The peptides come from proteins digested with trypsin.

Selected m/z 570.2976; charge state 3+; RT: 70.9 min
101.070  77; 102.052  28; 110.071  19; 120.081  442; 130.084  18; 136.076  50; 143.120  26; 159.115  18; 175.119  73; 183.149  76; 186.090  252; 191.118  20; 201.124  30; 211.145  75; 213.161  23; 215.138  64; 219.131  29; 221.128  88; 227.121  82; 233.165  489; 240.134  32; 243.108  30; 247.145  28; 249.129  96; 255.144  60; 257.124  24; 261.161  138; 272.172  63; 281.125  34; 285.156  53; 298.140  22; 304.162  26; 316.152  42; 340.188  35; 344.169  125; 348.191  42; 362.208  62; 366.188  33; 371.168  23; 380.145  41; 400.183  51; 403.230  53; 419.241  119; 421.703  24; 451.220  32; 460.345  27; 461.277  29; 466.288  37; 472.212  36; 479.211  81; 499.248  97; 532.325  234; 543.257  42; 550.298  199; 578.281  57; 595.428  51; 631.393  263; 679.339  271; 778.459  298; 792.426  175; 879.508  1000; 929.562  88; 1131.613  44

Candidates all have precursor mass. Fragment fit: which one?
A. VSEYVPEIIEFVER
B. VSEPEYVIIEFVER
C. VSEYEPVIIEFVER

The answer is A, VSEYVPEIIEFVER.

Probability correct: 99%
Peak assignments:
imm. F: 120.081
imm. Y: 136.076
a(2): 159.115
y(1): 175.119
b(3)-H2O: 298.140
y(2): 304.162
b(3): 316.152
int. PEI: 340.188
int. SEY: 380.145
y(3): 403.230
a(4): 451.220
b(4): 479.211
y(4): 550.298
b(5): 578.281
y(5): 679.339
y(6): 792.426
y(9): 1131.613
Looks chimeric with: FITFVLFPR (2+), giving b(2) 261.161, y(2) 272.172, b(3) 362.208, y(3) 419.241, y(4) 532.325, y(5) 631.393, y(6) 778.459, y(7) 879.508